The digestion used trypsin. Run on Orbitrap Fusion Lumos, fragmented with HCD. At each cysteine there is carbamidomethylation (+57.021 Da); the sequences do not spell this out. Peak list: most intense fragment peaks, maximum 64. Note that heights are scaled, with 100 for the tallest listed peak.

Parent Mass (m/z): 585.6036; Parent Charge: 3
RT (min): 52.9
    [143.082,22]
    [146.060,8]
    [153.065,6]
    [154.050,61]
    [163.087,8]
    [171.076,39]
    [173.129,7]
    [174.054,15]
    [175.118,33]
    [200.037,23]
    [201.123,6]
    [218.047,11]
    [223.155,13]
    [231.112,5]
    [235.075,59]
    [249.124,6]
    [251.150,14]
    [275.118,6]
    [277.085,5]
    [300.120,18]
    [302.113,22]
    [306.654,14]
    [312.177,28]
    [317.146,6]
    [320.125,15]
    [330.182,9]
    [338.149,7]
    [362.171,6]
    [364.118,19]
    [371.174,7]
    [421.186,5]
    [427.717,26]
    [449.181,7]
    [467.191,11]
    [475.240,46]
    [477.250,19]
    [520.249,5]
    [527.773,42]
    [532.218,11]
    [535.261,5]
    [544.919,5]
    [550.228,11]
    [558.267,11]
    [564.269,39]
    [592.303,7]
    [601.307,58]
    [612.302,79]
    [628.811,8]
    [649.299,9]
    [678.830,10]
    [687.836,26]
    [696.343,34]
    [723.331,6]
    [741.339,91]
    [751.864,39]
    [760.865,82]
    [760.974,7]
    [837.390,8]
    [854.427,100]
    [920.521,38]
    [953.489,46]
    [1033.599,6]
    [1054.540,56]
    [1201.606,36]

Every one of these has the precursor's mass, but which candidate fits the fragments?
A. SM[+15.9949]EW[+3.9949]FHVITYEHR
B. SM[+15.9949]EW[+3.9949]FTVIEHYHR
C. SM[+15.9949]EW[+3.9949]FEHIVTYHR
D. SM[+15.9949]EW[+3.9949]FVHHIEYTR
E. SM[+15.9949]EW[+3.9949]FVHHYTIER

Candidate B. How many b and y ions does each candidate match? 10 for A, 19 for B, 11 for C, 9 for D and 9 for E.

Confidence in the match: 90%
Identified fragments:
b2-CH4SO: 171.076
TV-CO internal: 173.129
y1: 175.118
TV internal: 201.123
FT-H2O internal: 231.112
b2: 235.075
FT internal: 249.124
M[+15.9949]E internal: 277.085
b3-CH4SO: 300.120
EW[+3.9949]-H2O internal: 302.113
y4++: 306.654
y2: 312.177
EW[+3.9949] internal: 320.125
W[+3.9949]F internal: 338.149
y5-H2O++: 362.171
b3: 364.118
y5++: 371.174
y6++: 427.717
EW[+3.9949]F-H2O internal: 449.181
EW[+3.9949]F internal: 467.191
y3: 475.240
y7++: 477.250
y8++: 527.773
precursor-CH4SO+++: 564.269
y9-H2O++: 592.303
y9++: 601.307
y4: 612.302
y10-NH3++: 687.836
y10++: 696.343
y5-H2O: 723.331
y5: 741.339
y11-H2O++: 751.864
y11++: 760.865
y6-NH3: 837.390
y6: 854.427
y7: 953.489
y8: 1054.540
y9: 1201.606